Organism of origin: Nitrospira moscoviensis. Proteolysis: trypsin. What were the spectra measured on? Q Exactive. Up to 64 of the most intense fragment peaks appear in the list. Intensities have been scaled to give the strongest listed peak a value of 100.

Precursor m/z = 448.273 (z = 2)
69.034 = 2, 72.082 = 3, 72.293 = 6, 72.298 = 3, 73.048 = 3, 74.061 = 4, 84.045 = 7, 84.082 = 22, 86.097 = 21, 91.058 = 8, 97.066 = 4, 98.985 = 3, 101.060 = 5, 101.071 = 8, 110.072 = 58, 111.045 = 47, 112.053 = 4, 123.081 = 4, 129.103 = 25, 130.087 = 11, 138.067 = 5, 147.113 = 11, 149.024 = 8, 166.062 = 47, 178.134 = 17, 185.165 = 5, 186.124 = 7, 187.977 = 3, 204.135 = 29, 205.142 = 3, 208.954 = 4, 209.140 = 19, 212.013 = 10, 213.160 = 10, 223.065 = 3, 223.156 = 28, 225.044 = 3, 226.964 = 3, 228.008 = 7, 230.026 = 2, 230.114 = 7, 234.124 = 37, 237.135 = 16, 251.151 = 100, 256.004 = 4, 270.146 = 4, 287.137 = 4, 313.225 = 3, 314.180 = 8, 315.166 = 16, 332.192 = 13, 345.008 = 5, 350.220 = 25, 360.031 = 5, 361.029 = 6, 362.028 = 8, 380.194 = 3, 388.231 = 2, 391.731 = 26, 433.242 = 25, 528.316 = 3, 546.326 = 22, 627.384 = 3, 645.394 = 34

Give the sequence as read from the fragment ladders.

From precursor m/z 448.273 and charge 2+, the neutral mass comes to 894.531 Da.

Series: y; read from: C-terminus; start: water plus a proton (19.018):
y1 147.113: +128.095 = K
y2 204.135: +57.022 = G
y3 332.192: +128.057 = Q
y4 433.242: +101.050 = T
y5 546.326: +113.084 = L/I
y6 645.394: +99.068 = V
Remainder from the last y ion to MH+: 250.14 = a gap (could be H + L/I, in either order)

Series: b; read from: N-terminus; start: a proton (1.007):
b2 251.151: +250.144 = a gap (could be H + L/I, in either order)
b3 350.220: +99.069 = V

Partial sequence: <gap 250.144>VLTQGK. Leu and Ile weigh the same, so both are written L.

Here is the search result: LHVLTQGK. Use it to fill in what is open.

LH weighs 250.143, for the gap of 250.144.
The whole peptide comes to 894.529 Da, against 894.531 measured.

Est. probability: 99%
Explained peaks: 251.151 [b2], 110.072 [immonium H], 645.394 [y6], 204.135 [y2], 223.156 [a2], 391.731 [y7^2], 433.242 [y4], 129.103 [y1-H2O], 350.220 [b3], 546.326 [y5], 84.082 [immonium K-NH3], 86.097 [immonium L/I], 209.140 [HV-CO internal], 237.135 [HV internal], 315.166 [y3-NH3], 332.192 [y3], 147.113 [y1], 130.087 [y1-NH3], 213.160 [VL internal], 101.071 [immonium Q], 230.114 [TQ internal], 84.045 [immonium Q-NH3], 186.124 [y2-H2O], 185.165 [VL-CO internal], 74.061 [immonium T], 287.137 [TQG internal], 528.316 [y5-H2O], 627.384 [y6-H2O], 72.082 [immonium V]